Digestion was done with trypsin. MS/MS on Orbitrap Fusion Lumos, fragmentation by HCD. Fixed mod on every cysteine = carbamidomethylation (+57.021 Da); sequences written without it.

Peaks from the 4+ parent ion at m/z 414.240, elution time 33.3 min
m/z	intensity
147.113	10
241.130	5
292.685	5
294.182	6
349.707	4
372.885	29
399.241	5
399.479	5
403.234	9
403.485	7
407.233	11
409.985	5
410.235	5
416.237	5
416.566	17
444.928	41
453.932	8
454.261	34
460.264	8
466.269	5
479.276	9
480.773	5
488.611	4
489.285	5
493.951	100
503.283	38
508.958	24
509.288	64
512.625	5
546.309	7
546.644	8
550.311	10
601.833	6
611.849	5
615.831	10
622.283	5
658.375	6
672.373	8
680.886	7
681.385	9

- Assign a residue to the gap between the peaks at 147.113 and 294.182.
  A difference of 147.069 is observed; it matches phenylalanine (F), residue mass 147.068.

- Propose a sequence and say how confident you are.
  TRLGRNVYRMLFK (confidence 99%)

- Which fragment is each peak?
  147.113 [y1], 241.130 [b2-NH3], 292.685 [b5²⁺], 294.182 [y2], 349.707 [b6²⁺], 372.885 [b9³⁺], 399.241 [b7²⁺], 409.985 [precursor-NH3⁴⁺], 410.235 [precursor-NH3⁴⁺ 13C], 416.566 [b10³⁺], 454.261 [b11³⁺], 466.269 [y11³⁺], 480.773 [b8²⁺], 503.283 [b12³⁺], 550.311 [b9-NH3²⁺], 615.831 [b10-NH3²⁺], 672.373 [b11-NH3²⁺], 680.886 [b11²⁺], 681.385 [b6-NH3]